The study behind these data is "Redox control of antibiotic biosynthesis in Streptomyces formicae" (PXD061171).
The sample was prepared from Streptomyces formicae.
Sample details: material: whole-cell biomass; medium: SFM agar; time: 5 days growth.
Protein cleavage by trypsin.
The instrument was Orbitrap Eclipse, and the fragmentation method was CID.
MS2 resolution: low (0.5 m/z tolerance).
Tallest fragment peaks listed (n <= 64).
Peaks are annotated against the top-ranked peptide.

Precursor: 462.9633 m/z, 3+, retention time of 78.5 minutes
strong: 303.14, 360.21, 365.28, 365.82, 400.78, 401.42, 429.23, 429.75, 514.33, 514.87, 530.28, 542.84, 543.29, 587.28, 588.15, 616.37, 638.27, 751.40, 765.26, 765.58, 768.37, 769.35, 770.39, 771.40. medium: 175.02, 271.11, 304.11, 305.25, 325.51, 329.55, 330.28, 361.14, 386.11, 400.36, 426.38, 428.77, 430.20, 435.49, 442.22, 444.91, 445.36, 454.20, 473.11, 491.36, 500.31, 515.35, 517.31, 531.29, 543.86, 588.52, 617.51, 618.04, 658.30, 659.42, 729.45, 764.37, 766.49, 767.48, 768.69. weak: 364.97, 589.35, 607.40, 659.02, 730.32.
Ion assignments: 175.02 y1, 303.14 y3, 360.21 y4, 473.11 y5, 530.28 y6, 587.28 y7, 658.30 y8, 329.55 y8++, 771.40 y9, 386.11 y9++, 517.31 b2, 616.37 b3, 729.45 b4, 429.75 b6++, 514.33 b8++, 542.84 b9++, 361.14 y4 13C, 531.29 y6 13C, 588.15 y7 13C, 617.51 b3 13C, 730.32 b4 13C
Peptide: [TMTpro]-IVVLAGGIGGAR
Match confidence: almost certain, 99%
Modifications: a TMTpro tag on the N-terminus; Mass error: +0.1 ppm; Matched intensity: 39%; Cleavages seen: 9 of 11; Protein match: Phosphoenolpyruvate transferase (fbiA, A0A291Q951); Position in protein: 7-18; Organism: Streptomyces formicae; Neutral mass: 1385.868 Da